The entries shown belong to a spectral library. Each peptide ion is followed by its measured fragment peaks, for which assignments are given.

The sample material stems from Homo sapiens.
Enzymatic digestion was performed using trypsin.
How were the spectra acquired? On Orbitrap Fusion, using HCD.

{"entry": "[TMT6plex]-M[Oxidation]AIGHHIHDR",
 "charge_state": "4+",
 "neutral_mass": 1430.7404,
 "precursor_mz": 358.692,
 "mz_array": [110.07, 122.07, 143.11, 150.07, 166.06, 167.09, 175.11, 175.12, 178.06, 178.63, 189.11, 195.09, 214.11, 223.16, 230.17, 235.17, 251.15, 253.09, 285.21, 290.15, 313.21, 314.14, 332.15, 339.18, 356.25, 370.20, 377.21, 384.24, 401.27, 407.71, 410.18, 418.70, 420.25, 427.20, 436.22, 448.24, 540.29, 554.35, 660.32, 677.35],
 "intensity_array": [100, 13, 63, 10, 6, 30, 7, 60, 24, 26, 20, 52, 9, 20, 45, 20, 17, 10, 21, 20, 36, 38, 15, 22, 24, 10, 85, 44, 9, 6, 16, 21, 22, 48, 11, 48, 62, 7, 7, 76],
 "assignment": ["H immonium", "", "", "", "", "int. GH-CO", "", "y1", "", "", "", "int. GH", "y3^2", "int. HI-CO", "intact tag", "", "int. HI", "int. HD", "", "y2", "", "", "int. GHH", "y5^2", "", "", "b1", "b2-CH4SO", "", "y6^2", "y3-NH3", "", "a2", "y3", "y7^2", "b2", "y4", "b4-CH4SO", "y5-NH3", "y5"]}
Reliability: 0.99

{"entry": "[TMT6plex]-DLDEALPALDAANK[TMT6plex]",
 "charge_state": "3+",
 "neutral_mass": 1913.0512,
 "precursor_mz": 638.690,
 "mz_array": [141.10, 169.10, 173.46, 230.17, 282.18, 284.12, 376.28, 397.21, 397.77, 442.32, 490.32, 495.26, 505.32, 520.33, 555.41, 561.36, 573.31, 601.34, 612.43, 619.36, 632.39, 702.35, 706.39, 711.50, 745.39, 747.42, 773.39, 794.53, 812.55, 821.42, 858.48, 860.50, 886.47, 892.46, 907.62, 925.63, 972.49, 989.51, 1028.59, 1054.56],
 "intensity_array": [18, 32, 14, 27, 8, 13, 41, 33, 11, 10, 37, 33, 14, 9, 17, 37, 13, 10, 30, 10, 28, 32, 22, 29, 8, 39, 96, 48, 59, 26, 14, 15, 100, 15, 19, 10, 8, 78, 16, 14],
 "assignment": ["int. PA-CO", "int. PA", "", "intact tag", "int. ALP", "", "y1", "int. PALD", "", "", "y2", "", "", "", "", "y3", "b3", "", "", "", "y4", "b4", "", "", "a5", "y5", "b5", "", "", "", "a6", "y6", "b6", "", "", "", "", "", "y8", "b8"]}
Reliability: 0.99

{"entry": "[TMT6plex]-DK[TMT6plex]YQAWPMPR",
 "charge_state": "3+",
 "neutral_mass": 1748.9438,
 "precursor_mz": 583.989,
 "mz_array": [104.05, 159.09, 173.46, 175.12, 230.17, 255.15, 272.17, 345.20, 376.28, 433.26, 447.31, 483.30, 497.29, 500.27, 518.35, 518.81, 532.81, 571.37, 578.32, 589.39, 611.85, 625.85, 642.40, 686.34, 703.39, 739.90, 757.38, 760.90, 761.40, 771.45, 788.41, 796.42, 796.92, 797.42, 798.42, 832.47, 857.07, 902.49, 1010.58, 1074.54],
 "intensity_array": [17, 14, 12, 13, 29, 30, 10, 13, 36, 9, 58, 13, 30, 35, 58, 12, 56, 17, 11, 43, 25, 59, 22, 12, 19, 18, 16, 10, 11, 95, 8, 32, 69, 86, 100, 10, 10, 24, 15, 11],
 "assignment": ["M immonium", "W immonium", "", "y1", "intact tag", "y2-NH3", "y2", "b1", "", "b3^2", "", "", "b4^2", "y4", "", "", "b5^2", "", "parent-NH3^3", "", "", "b6^2", "", "y5", "y9^2", "b8^2", "y6", "", "", "", "", "", "", "", "", "", "", "", "", ""]}
Reliability: 0.99